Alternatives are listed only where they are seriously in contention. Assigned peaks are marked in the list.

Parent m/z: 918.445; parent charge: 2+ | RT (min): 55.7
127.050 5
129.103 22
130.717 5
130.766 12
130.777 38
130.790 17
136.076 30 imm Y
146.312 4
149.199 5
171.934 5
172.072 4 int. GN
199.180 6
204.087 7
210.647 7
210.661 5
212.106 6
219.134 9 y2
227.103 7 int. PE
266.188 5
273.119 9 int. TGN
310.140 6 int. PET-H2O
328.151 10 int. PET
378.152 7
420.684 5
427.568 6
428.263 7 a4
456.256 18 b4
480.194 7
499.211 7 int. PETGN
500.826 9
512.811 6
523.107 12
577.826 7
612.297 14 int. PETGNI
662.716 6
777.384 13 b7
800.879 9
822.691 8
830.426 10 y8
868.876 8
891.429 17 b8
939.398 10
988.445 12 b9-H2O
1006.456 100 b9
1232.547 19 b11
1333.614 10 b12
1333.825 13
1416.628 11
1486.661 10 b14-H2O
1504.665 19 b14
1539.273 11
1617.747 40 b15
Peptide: ERAVTGYNDPETGNIIS (firm)
Formula: C77H122N22O30 | Theoretical neutral mass: 1834.8697 Da | Intensity explained: 56% | Bond coverage: 8 of 16 | From protein: Desmoplakin (DSP, P15924) | Location: 2333-2349 | Observed mass: 1834.875 Da | Residues the ladder does not order: E1-V4, T5-Y7, P10-E11, G13-N14, I16-S17

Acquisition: The sample was sourced from Homo sapiens. Sample details: material: leukemic blasts; clinical group: acute myeloid leukemia; extract: MHC class I peptides. Protease digestion: not performed. Mass spectrometer used: Q Exactive HF.